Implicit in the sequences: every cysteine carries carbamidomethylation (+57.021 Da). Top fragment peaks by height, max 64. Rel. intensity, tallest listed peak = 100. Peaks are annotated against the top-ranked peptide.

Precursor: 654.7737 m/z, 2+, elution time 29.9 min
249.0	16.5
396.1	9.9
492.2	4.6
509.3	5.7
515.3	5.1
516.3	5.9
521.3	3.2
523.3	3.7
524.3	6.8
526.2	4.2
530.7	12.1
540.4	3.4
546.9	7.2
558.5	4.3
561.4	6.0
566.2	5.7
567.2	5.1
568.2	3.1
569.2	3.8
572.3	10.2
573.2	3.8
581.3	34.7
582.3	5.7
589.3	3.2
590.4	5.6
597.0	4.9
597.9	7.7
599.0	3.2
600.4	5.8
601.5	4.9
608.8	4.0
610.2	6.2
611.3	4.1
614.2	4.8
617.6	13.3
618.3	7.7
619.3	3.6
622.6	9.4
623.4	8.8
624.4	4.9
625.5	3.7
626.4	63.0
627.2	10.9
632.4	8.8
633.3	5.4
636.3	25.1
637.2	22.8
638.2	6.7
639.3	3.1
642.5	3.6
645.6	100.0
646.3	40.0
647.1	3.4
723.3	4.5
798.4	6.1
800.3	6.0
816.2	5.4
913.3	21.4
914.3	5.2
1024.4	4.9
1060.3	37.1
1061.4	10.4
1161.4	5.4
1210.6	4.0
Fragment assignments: y2 = 249.0, y3 = 396.1, y8 = 1024.4, b6 = 800.3, b7 = 913.3, b8 = 1060.3, b8²⁺ = 530.7, y9-H2O²⁺ or b9-H2O²⁺ = 572.3, y9²⁺ or b9²⁺ = 581.3, prec-H2O²⁺ = 645.6, b7 iso1 = 914.3, b8 iso1 = 1061.4
Candidate: M[Oxidation]HEEQELFTE, probability 90% or MH[Oxidation]EEQELFTE, probability 5%
Modified residues: oxidation on M1
Formula: C55H81N13O22S
Monoisotopic mass: 1307.5340 Da
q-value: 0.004
Precursor neutral mass: 1307.533 Da
Termini: one end was not made by the enzyme
Order not shown by the fragments: M1-H2, E3-E6, T9-E10

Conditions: Recorded for this sample: run type: standard; material: synthetic tryptic peptide pool. Recorded with CID fragmentation (instrument: Orbitrap Fusion ETD). Fragment tolerance: 0.5 m/z. The peptides are synthetic standards.